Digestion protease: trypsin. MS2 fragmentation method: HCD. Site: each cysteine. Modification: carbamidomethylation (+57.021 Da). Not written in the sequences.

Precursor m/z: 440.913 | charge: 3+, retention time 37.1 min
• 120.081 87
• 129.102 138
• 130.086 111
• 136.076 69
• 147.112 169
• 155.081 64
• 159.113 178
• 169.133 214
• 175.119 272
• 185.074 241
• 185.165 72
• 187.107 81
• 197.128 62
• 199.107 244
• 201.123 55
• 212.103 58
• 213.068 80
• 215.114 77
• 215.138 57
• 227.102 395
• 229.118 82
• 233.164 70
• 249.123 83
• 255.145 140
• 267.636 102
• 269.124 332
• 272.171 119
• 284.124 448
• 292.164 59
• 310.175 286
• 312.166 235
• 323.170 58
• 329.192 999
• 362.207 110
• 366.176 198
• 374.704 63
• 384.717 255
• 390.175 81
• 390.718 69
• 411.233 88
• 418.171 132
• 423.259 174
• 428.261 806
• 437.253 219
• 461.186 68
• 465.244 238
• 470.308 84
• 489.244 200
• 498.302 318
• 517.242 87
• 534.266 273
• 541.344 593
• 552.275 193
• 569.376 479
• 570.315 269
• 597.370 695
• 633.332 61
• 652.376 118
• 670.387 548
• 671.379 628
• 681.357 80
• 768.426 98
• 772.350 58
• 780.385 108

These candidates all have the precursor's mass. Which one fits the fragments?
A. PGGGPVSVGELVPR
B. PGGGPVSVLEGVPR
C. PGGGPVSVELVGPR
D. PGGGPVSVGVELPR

Answer: C
Count of matched b and y ions: 9 for A, 10 for B, 13 for C and 9 for D.

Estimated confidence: firm, 99%
Annotation:
  175.12 y1 +R
  272.17 y2 +P
  329.19 y3 +G
  428.26 y4 +V
  541.34 y5 +L
  670.39 y6 +E
  155.08 b2 +PG
  212.10 b3 +G
  269.12 b4 +G
  366.18 b5 +P
  465.24 b6 +V
  552.28 b7 +S
  780.39 b9 +VE
  255.15 y2-NH3
  312.17 y3-NH3
  411.23 y4-NH3
  652.38 y6-H2O
  534.27 b7-H2O
  633.33 b8-H2O
  437.25 a6
  159.11 internal VS-CO
  169.13 internal PV-CO
  187.11 internal VS
  197.13 internal PV
  201.12 internal VE-CO
  229.12 internal VE